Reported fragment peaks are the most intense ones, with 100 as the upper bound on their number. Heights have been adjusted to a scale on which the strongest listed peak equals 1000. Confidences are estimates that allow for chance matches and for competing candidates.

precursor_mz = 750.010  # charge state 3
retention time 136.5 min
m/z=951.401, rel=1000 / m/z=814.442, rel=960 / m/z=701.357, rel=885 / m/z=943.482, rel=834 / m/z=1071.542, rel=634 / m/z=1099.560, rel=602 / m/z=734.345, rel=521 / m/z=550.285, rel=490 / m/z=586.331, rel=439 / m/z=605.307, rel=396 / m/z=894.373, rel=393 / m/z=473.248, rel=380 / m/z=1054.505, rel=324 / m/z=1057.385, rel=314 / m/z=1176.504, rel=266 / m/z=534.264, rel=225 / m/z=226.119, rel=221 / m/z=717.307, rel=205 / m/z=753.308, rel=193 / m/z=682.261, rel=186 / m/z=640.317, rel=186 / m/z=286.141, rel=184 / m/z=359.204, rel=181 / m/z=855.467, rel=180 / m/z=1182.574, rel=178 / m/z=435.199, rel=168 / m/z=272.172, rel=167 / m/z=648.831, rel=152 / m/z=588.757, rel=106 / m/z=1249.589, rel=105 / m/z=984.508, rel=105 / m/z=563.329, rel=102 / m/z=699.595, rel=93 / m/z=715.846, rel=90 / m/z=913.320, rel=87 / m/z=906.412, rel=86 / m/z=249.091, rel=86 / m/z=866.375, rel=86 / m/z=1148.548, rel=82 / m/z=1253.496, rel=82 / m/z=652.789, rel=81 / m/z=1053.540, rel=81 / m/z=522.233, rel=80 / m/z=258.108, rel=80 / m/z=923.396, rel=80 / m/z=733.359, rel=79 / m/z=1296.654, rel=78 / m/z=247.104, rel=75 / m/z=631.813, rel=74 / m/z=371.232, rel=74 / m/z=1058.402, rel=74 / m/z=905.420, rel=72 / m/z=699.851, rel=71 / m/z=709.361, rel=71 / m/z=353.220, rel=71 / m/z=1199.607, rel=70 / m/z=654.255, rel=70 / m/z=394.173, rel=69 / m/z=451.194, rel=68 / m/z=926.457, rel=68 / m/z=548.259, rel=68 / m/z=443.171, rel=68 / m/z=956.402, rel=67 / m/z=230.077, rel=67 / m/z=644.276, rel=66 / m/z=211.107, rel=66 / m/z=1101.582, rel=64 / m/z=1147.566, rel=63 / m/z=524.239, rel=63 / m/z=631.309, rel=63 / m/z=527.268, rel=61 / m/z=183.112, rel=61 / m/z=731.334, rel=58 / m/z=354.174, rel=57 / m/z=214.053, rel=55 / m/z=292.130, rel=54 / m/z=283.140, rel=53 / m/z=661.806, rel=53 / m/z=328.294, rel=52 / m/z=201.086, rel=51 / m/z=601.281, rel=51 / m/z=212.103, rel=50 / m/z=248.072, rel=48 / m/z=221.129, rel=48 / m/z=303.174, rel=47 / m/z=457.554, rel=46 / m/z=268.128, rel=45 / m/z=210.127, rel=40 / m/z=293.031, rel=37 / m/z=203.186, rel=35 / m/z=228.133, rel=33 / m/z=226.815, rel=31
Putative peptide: YRDVAEC[+57.0215]GPQQELDLNSPR selected as M+1
Estimated probability: 0.90
Modified residues: carbamidomethylation on C7
Elemental formula: C93H147N29O34S
Theoretical neutral mass: 2246.0386 Da
Share of listed intensity explained: 65%
Backbone bonds with an ion: 15 of 18
Protein's organism: Homo sapiens
Precursor neutral mass: 2247.008 Da (M+1 peak)
Order not fixed by the main ion series: Y1-D3, P18-R19
Annotation: 272.172 [y2 +PR], 359.204 [y3 +S], 473.248 [y4 +N], 586.331 [y5 +L], 701.357 [y6 +D], 814.442 [y7 +L], 943.482 [y8 +E], 1071.542 [y9 +Q], 1199.607 [y10 +Q], 1296.654 [y11 +P], 648.831 [y11^2], 435.199 [b3 +YRD], 534.264 [b4 +V], 605.307 [b5 +A], 734.345 [b6 +E], 894.373 [b7 +C[+57.0215]], 951.401 [b8 +G], 1176.504 [b10 +PQ], 588.757 [b10^2], 652.789 [b11^2 +Q], 717.307 [b12^2 +E], 926.457 [y8-17], 1053.540 [y9-18], 1054.505 [y9-17], 527.268 [y9-18^2], 1182.574 [y10-17], 640.317 [y11-17^2], 644.276 [b11-17^2], 201.086 [int AE], 226.119 [int PQ], 228.133 [int LN], 258.108 [int QE], 283.140 [int GPQ], 286.141 [int DVA], 443.171 [int C[+57.0215]GPQ]

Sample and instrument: Species of origin: Homo sapiens. Sample conditions: material: cell lysate tryptic digest; method: 1D RP UHPLC-MS/MS, 600 min gradient. The enzyme used for digestion was trypsin. MS/MS fragmentation: HCD.